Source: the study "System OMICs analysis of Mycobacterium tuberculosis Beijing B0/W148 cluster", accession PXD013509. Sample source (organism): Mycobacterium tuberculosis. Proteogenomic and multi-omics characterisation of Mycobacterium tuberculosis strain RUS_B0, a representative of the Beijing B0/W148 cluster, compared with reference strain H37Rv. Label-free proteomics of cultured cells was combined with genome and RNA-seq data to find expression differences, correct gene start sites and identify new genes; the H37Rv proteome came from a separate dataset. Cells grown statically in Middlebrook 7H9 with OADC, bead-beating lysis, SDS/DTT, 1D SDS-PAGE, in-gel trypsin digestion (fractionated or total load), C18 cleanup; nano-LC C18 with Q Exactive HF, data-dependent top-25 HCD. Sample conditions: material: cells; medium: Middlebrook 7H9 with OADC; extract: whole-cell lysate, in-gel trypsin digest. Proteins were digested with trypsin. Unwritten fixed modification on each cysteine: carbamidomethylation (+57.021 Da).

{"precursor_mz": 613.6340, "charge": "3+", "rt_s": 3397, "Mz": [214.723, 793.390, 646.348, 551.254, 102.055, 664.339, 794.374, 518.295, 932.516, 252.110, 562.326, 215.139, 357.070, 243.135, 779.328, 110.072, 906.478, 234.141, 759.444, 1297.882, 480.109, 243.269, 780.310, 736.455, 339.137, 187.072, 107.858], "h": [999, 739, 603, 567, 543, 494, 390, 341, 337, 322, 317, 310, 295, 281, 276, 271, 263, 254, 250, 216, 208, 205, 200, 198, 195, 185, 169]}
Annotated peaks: 518.295 (y4) | 646.348 (y5) | 759.444 (y6) | 252.110 (b2) | 339.137 (b3) | 779.328 (b7) | 102.055 (imm. E) | 110.072 (imm. H)
Top hit: NHSPDDIEATIQEITR
Confidence in the match: 90%
Modifications: none
Molecular formula: C76H123N23O30
Intensity explained: 30%
Bond coverage: 6 of 15